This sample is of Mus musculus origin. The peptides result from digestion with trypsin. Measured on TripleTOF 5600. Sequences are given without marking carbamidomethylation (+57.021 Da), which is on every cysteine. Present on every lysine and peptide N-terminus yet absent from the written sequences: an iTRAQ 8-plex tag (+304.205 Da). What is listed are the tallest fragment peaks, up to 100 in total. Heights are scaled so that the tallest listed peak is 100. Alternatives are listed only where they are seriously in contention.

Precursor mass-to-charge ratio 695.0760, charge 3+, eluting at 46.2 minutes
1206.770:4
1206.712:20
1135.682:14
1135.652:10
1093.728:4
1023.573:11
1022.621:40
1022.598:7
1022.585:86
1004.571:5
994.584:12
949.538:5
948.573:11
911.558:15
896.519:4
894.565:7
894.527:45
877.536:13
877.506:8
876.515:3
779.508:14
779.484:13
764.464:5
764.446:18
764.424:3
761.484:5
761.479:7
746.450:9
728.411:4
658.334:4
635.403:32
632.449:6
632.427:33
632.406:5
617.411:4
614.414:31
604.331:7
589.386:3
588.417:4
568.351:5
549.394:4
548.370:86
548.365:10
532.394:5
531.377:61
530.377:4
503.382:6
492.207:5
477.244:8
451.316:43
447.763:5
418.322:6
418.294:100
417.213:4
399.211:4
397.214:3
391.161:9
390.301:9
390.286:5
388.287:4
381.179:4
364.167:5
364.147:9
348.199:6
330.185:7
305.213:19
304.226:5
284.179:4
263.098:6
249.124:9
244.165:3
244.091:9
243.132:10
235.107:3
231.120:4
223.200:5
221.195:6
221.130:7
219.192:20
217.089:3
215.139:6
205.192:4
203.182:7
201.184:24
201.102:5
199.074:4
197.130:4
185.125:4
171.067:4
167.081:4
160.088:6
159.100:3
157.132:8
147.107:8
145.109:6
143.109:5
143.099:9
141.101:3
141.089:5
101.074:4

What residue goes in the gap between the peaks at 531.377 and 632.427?
The spacing comes out at 101.050. That corresponds to threonine (T), residue mass 101.048.

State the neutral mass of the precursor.
A neutral mass of 2082.206 Da follows from (m/z − 1.00728) × 3.

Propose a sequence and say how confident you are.
ILTFDQLALESPK
Conf.: confident

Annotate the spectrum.
418.294 b1 | 548.370 y2 | 1022.585 b6 | 531.377 b2 | 894.527 b5 | 451.316 y1 | 632.427 b3 | 635.403 y3 | 614.414 b3-H2O | 1206.712 b8 | 305.213 tag ion | 764.446 y4 | 779.508 b4 | 877.536 y5 | 994.584 a6 | 948.573 y6 | 1135.652 b7 | 243.132 internal LE | 244.091 internal DQ | 390.301 a1 | 391.161 internal FDQ | 249.124 internal TF | 221.130 internal TF-CO | 215.139 internal LT | 503.382 a2 | 761.484 b4-H2O | 492.207 internal TFDQ | 1004.571 b6-H2O | 197.130 internal LT-H2O | 876.515 b5-H2O

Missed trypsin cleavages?
No missed sites.

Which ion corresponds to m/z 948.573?
The identity of the m/z 948.573 peak is y6: the last 6 residues (ALESPK), charge 1+.

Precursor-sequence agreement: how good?
Error -6.0 ppm vs. calculated m/z 695.0801.